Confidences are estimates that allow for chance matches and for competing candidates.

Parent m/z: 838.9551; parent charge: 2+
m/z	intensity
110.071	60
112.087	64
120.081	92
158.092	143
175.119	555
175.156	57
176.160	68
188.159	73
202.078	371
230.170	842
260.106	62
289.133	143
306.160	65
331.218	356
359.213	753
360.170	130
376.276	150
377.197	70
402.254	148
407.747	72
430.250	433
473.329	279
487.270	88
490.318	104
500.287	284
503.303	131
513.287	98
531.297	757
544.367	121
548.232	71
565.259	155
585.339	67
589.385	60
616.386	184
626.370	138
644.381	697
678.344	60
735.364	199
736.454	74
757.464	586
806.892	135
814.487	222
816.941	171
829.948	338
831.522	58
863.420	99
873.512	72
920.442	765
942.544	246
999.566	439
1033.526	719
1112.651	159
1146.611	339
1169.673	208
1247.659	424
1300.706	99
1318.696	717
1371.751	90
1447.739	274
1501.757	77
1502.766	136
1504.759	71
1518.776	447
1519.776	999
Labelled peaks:
175.12: y1
306.16: y2
377.20: y3
565.26: y5
678.34: y6
735.36: y7
863.42: y8
920.44: y9
1033.53: y10
1146.61: y11
1247.66: y12
1318.70: y13
359.21: b1
430.25: b2
531.30: b3
644.38: b4
757.46: b5
814.49: b6
942.54: b7
999.57: b8
1112.65: b9
1169.67: b10
1300.71: b11
1371.75: b12
158.09: y1-NH3
289.13: y2-NH3
360.17: y3-NH3
548.23: y5-NH3
513.29: b3-H2O
626.37: b4-H2O
331.22: a1
402.25: a2
503.30: a3
616.39: a4
829.95: parent-H2O++
260.11: internal GMA
112.09: imm(R-NH3)
230.17: tag ion
Proposed sequence: [TMT6plex]-EATILGQGIGMAMR (confident)
Explained intensity: 72%
Precursor neutral mass: 1675.896 Da

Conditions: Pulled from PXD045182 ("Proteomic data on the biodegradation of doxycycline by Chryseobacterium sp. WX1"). Source organism: Chryseobacterium sp. P567. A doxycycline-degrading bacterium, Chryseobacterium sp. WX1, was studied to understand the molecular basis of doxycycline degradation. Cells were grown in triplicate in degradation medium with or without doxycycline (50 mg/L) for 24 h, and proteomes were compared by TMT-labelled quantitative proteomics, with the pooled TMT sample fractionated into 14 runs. Conditions of this sample: strain: WX1; material: cells; time: 24 h; medium: doxycycline degradation medium. Proteolysis: trypsin. Note that the data were acquired on Orbitrap Exploris 480 with HCD fragmentation.